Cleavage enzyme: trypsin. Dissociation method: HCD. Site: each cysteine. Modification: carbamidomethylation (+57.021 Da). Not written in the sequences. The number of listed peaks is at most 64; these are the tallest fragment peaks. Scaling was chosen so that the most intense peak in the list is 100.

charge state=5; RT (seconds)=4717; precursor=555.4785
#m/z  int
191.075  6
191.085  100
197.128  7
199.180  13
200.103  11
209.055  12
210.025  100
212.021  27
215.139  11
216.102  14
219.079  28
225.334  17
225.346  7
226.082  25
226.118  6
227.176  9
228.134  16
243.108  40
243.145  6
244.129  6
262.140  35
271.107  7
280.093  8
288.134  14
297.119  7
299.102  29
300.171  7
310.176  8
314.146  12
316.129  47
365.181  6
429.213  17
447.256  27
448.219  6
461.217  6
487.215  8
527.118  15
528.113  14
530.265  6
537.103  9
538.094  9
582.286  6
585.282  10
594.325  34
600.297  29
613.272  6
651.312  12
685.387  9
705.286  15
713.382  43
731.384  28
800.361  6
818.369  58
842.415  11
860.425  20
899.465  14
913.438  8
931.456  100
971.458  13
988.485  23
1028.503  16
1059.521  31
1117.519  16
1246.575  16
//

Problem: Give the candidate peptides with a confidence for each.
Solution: SMGGKEDLIWELLNQAQEHFGKDK
Assignment confidence: 99%
Next best: -

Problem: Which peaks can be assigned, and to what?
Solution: 262.140 is y2, 447.256 is y4, 594.325 is y5, 731.384 is y6, 860.425 is y7, 988.485 is y8, 1059.521 is y9, 530.265 is y9 2+, 651.312 is y11 2+, 219.079 is b2, 461.217 is b5, 705.286 is b7, 818.369 is b8, 931.456 is b9, 1246.575 is b11, 244.129 is y2-H2O, 842.415 is y7-H2O, 971.458 is y8-NH3, 800.361 is b8-H2O, 913.438 is b9-H2O, 191.085 is a2, 199.180 is int(LI-CO), 200.103 is int(QA), 227.176 is int(LI), 228.134 is int(LN), 243.108 is int(NQ), 243.145 is int(GGK), 288.134 is int(WE-CO), 300.171 is int(IW), 314.146 is int(NQA), 316.129 is int(WE), 429.213 is int(IWE), 448.219 is int(FGKD)

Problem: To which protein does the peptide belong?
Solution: Serotransferrin (TF, P02787), residues 274 to 297.

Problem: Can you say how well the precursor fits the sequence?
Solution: The error is +0.7 ppm relative to the theoretical m/z of 555.4781.

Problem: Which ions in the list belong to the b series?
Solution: b2, b5, b7, b8, b9 and b11.

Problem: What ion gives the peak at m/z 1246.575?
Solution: m/z 1246.575 corresponds to b11, i.e. the first 11 residues (SMGGKEDLIWE), charge 1+.